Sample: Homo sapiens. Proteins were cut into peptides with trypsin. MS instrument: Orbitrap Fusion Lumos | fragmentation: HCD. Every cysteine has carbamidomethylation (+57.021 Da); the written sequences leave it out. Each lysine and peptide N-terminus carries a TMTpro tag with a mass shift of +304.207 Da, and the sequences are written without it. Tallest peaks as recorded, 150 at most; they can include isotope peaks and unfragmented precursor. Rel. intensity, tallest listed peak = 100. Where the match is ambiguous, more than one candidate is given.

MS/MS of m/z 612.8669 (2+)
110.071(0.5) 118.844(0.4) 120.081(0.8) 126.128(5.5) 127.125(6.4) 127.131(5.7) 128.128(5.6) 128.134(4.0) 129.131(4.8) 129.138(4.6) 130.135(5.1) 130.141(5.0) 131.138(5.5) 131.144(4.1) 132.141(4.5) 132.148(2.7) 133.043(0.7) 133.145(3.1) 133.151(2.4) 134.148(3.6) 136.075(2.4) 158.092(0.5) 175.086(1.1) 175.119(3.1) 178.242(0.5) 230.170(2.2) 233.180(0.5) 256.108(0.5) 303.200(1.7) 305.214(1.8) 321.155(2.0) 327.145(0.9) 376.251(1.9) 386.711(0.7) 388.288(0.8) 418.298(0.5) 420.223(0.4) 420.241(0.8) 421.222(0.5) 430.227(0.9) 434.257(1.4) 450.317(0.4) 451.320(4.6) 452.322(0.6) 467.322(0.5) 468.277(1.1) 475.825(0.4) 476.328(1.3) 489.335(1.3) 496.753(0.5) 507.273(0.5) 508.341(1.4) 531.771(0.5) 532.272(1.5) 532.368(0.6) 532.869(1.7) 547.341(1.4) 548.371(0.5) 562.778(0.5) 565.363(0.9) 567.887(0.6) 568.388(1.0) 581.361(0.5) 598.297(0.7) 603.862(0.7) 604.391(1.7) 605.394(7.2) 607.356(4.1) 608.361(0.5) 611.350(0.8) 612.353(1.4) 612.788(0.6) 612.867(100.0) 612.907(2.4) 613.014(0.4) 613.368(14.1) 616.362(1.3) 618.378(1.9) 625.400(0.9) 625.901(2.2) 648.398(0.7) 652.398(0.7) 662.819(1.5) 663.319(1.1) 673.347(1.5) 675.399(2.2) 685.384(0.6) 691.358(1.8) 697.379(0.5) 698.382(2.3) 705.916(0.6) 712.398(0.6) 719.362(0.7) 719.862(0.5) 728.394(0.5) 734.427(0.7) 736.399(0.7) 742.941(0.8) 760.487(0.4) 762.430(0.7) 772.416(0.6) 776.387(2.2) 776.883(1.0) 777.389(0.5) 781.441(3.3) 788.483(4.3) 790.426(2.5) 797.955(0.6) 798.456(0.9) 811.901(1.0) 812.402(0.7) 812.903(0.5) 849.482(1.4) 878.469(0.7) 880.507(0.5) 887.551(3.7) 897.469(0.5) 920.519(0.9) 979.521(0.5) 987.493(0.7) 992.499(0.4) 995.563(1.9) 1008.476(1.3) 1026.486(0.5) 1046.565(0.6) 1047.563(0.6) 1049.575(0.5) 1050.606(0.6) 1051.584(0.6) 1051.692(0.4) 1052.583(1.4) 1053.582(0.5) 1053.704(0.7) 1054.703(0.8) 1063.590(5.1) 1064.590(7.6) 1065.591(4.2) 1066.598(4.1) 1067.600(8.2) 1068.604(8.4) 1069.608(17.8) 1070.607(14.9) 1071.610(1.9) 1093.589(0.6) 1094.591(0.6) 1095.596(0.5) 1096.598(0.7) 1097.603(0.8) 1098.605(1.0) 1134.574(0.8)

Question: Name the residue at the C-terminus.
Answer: Arginine (R).

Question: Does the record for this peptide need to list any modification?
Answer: None to report.

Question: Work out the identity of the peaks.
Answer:
126.128	reporter ion
127.125	reporter ion
127.131	reporter ion
128.128	reporter ion
128.134	reporter ion
129.131	reporter ion
129.138	reporter ion
130.135	reporter ion
130.141	reporter ion
131.138	reporter ion
131.144	reporter ion
132.141	reporter ion
132.148	reporter ion
133.145	reporter ion
133.151	reporter ion
134.148	reporter ion
136.075	Y immonium
158.092	y1-NH3
175.119	y1
305.214	intact tag
321.155	y2-NH3
376.251	b1
420.223	y3-NH3
489.335	b2
603.862	precursor-H2O(2+)
607.356	y5
608.361	y5 iso1
612.867	precursor(2+)
613.368	precursor(2+) iso1
618.378	b3
675.399	b4
736.399	y6
760.487	a5
788.483	b5
849.482	y7
887.551	b6
1050.606	b7

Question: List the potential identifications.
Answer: ALEGLVYR
Match probability: 0.99
Runners-up: none

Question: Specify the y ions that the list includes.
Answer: y1, y5, y6 and y7.

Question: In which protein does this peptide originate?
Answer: Telomere length regulation protein TEL2 homolog (TELO2, Q9Y4R8), residues 537 to 544.

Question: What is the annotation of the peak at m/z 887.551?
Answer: The m/z 887.551 peak is b6, meaning the first 6 residues (ALEGLV), charge 1+.